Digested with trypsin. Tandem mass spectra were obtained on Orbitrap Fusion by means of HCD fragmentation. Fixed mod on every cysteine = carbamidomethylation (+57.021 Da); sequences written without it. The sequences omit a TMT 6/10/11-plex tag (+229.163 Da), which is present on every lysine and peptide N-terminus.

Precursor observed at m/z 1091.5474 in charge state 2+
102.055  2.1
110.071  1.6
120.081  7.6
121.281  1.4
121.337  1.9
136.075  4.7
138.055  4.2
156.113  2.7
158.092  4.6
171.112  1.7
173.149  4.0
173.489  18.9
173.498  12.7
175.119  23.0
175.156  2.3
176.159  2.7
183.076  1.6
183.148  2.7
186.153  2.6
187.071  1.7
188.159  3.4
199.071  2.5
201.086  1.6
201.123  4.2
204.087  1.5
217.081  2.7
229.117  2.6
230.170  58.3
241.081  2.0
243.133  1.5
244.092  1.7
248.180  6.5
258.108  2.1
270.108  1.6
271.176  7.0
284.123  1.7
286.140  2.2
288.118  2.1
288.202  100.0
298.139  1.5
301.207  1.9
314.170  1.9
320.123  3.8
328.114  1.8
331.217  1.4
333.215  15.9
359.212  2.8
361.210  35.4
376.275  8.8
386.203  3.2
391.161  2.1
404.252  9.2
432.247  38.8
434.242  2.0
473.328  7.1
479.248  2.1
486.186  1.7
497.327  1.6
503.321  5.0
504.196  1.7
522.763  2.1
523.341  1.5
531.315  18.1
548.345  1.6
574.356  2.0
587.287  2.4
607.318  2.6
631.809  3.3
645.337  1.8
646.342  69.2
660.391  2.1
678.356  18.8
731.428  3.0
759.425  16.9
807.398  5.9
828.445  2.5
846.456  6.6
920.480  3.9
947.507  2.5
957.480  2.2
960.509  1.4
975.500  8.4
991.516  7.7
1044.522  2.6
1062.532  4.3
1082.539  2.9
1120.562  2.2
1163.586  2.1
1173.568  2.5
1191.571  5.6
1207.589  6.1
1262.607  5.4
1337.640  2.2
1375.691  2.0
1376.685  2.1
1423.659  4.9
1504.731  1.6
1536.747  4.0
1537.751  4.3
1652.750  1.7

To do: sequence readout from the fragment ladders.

Precursor (2+) at m/z 1091.5474: neutral mass 2181.080 Da.

From a start of water plus a proton (19.018), the y ions read from the C-terminal end:
y1 175.119: +156.101 = R
y2 288.202: +113.083 = L/I
y ion 607.318: +319.116 = a gap, not read here
y ion 678.356: +71.038 = A
y ion 807.398: +129.042 = E
y ion 920.480: +113.082 = L/I
y ion 991.516: +71.036 = A
y ion 1120.562: +129.046 = E
y ion 1207.589: +87.027 = S
y ion 1423.659: +216.070 = tentatively D + T, or E + S, order unknown
y ion 1536.747: +113.088 = L/I
End of the y ladder to MH+: 645.34 = a gap, not read here

With a proton (1.007) as the starting point, the b ladder from the N-terminus reads:
b1 361.210: +360.203 = M with the terminal +229.16
b2 432.247: +71.037 = A
b3 531.315: +99.068 = V
b4 646.342: +115.027 = D
b5 759.425: +113.083 = L/I
b6 846.456: +87.031 = S
b7 975.500: +129.044 = E
b8 1062.532: +87.032 = S
b9 1191.571: +129.039 = E
b10 1262.607: +71.036 = A
b11 1375.691: +113.084 = L/I
b12 1504.731: +129.040 = E

These singly charged ions give only part of the sequence: MAVDLSESEALEA<gap 319.116>LR. Mass does not tell L from I, so L stands for either.

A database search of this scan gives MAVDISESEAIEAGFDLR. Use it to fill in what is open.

GFD weighs 319.117, for the gap of 319.116.
Whole peptide: calculated 2181.083 Da, measured 2181.080.

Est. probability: 99%
Assignments: [(175.119, "y1"), (288.202, "y2"), (607.318, "y5"), (678.356, "y6"), (807.398, "y7"), (920.480, "y8"), (991.516, "y9"), (1120.562, "y10"), (1207.589, "y11"), (1423.659, "y13"), (1536.747, "y14"), (361.210, "b1"), (432.247, "b2"), (531.315, "b3"), (646.342, "b4"), (759.425, "b5"), (846.456, "b6"), (975.500, "b7"), (1062.532, "b8"), (1191.571, "b9"), (1262.607, "b10"), (1375.691, "b11"), (1504.731, "b12"), (158.092, "y1-NH3"), (271.176, "y2-NH3"), (386.203, "y3-NH3"), (828.445, "b6-H2O"), (957.480, "b7-H2O"), (1044.522, "b8-H2O"), (1173.568, "b9-H2O"), (333.215, "a1"), (404.252, "a2"), (503.321, "a3"), (731.428, "a5"), (947.507, "a7"), (1082.539, "prec-H2O^2"), (171.112, "int. AV"), (183.076, "int. EA-H2O"), (199.071, "int. SE-H2O"), (201.086, "int. EA"), (201.123, "int. IS"), (217.081, "int. SE"), (229.117, "int. DI"), (243.133, "int. IE"), (258.108, "int. EAG"), (270.108, "int. SEA-H2O"), (286.140, "int. AVD"), (288.118, "int. SEA"), (314.170, "int. EAI"), (320.123, "int. GFD"), (391.161, "int. AGFD"), (102.055, "imm. E"), (120.081, "imm. F"), (230.170, "whole tag"), (1376.685, "b11 M+1"), (1537.751, "y14 M+1")]